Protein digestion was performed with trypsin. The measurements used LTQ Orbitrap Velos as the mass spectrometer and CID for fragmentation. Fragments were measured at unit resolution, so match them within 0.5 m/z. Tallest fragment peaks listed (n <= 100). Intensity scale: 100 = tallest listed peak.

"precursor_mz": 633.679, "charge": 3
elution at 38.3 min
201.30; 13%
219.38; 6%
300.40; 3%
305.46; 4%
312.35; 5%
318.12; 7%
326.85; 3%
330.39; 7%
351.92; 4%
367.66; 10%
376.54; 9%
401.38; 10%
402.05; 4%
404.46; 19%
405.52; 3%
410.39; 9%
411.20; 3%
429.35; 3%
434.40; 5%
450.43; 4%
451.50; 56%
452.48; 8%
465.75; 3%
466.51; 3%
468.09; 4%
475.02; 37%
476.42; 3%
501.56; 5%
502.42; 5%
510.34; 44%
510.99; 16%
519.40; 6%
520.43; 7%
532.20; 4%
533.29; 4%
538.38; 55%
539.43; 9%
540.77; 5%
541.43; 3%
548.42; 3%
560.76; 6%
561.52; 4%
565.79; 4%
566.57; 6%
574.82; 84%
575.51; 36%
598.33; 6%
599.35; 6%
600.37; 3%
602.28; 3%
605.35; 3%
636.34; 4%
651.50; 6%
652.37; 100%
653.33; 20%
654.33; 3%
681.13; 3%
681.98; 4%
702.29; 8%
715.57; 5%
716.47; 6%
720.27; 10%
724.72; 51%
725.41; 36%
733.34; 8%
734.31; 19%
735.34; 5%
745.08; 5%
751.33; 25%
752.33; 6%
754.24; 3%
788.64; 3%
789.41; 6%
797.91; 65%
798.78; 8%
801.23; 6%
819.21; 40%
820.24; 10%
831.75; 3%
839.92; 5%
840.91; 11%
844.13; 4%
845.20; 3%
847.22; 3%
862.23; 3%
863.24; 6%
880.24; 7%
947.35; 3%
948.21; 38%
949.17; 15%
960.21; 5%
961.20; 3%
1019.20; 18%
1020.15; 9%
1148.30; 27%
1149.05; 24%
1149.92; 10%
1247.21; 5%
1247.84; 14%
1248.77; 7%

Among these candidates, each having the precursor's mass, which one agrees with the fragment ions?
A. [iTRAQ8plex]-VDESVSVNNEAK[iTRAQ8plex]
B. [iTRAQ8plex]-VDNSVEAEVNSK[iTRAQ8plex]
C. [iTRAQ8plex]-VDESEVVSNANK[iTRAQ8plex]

Choice B, [iTRAQ8plex]-VDNSVEAEVNSK[iTRAQ8plex]. Counting the matched b and y ions gives 8 for A, 17 for B and 7 for C.

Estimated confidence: secure, 99%
Fragment assignments: 404.46 -> b1; 405.52 -> b1 M+1; 410.39 -> b5^2+; 451.50 -> y1; 452.48 -> y1 M+1; 475.02 -> b6^2+; 476.42 -> y6^2+; 510.34 -> b7^2+; 519.40 -> b2; 538.38 -> y2; 539.43 -> y2 M+1; 540.77 -> y7^2+; 574.82 -> b8^2+; 605.35 -> a3; 652.37 -> y3; 653.33 -> y3 M+1; 720.27 -> b4; 724.72 -> b11^2+; 734.31 -> y4-17; 735.34 -> y4-17 M+1; 751.33 -> y4; 752.33 -> y4 M+1; 819.21 -> b5; 820.24 -> b5 M+1; 1247.84 -> b9; 1248.77 -> b9 M+1